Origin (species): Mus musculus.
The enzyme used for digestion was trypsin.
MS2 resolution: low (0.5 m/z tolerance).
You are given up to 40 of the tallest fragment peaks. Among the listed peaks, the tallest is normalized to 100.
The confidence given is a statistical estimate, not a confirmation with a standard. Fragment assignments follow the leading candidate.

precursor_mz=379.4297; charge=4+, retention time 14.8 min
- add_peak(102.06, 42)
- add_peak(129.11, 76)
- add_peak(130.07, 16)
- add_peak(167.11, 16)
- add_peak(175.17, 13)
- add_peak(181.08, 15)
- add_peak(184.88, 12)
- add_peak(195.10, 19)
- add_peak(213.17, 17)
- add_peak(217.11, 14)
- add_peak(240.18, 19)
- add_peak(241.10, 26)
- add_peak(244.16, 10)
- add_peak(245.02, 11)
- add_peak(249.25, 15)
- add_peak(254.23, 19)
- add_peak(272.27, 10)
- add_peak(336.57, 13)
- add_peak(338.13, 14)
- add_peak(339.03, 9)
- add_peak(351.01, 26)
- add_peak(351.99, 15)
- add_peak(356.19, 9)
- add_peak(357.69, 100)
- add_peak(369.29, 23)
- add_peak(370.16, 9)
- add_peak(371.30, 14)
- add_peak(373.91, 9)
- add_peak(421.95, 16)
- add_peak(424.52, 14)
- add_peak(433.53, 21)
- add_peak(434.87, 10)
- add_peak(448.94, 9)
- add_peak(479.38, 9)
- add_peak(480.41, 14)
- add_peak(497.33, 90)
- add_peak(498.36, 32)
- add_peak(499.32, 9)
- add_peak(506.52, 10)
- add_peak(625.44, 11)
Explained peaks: 497.33 y4; 129.11 y1-H2O; 102.06 a1; 498.36 y4 13C; 241.10 b2-H2O; 625.44 y5; 244.16 y2; 356.19 b3-H2O
First choice: EEDEEEEKPRPK
Match probability: 0.90
Molecular formula: C62H99N17O27
Cleavages seen: 3 of 11
Species: Mus musculus